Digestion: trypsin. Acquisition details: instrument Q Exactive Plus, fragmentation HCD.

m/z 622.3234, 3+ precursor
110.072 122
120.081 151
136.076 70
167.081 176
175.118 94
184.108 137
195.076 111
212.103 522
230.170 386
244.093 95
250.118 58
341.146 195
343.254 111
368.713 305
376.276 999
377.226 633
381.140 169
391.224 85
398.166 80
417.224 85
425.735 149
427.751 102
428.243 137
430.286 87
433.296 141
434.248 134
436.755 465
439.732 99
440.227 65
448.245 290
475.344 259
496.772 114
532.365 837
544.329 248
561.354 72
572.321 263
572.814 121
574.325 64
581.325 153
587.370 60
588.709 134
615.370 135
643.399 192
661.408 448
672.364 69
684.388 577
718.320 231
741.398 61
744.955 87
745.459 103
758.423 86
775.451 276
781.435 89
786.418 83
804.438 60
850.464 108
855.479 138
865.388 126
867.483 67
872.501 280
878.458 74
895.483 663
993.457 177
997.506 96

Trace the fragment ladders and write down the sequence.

The neutral mass is 1863.948 Da for the 3+ precursor at m/z 622.3234.

The y series is read from the C-terminus and starts from water plus a proton (19.018):
y1 376.276: +357.258 = K(+229.16)
y2 475.344: +99.068 = V
y3 532.365: +57.021 = G
y4 661.408: +129.043 = E
y5 775.451: +114.043 = N
y6 872.501: +97.050 = P
From the last y ion to the whole peptide (MH+): 992.45 = an unassigned stretch

b ladder (N-terminus first), start = proton (1.007):
b1 343.254: +342.247 = L/I with the terminal +229.16
b2 430.286: +87.032 = S
b3 544.329: +114.043 = N
b4 615.370: +71.041 = A
b 993.457: +378.087 = an unassigned stretch

These steps get as far as [TMT6plex]-LSNA[378.087]PNEGVK[TMT6plex], leaving the gaps open. I and L are not distinguished.

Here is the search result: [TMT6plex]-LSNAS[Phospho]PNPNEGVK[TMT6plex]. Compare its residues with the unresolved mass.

The gap of 378.087 is S[Phospho]PN, calculated 378.094.
Calculated mass 1863.950 Da; observed 1863.948 Da.

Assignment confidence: secure, 99%
Fragment ions:
376.276	y1
475.344	y2
532.365	y3
661.408	y4
775.451	y5
872.501	y6
436.755	y6^2
343.254	b1
430.286	b2
544.329	b3
615.370	b4
993.457	b7
643.399	y4-H2O
758.423	y5-NH3
855.479	y6-NH3
427.751	y6-H2O^2
428.243	y6-NH3^2
684.388	b5-H3PO4
781.435	b6-H3PO4
895.483	b7-H3PO4
587.370	a4
184.108	int. PN-CO
212.103	int. PN
244.093	int. NE
341.146	int. PNE
398.166	int. PNEG
230.170	intact tag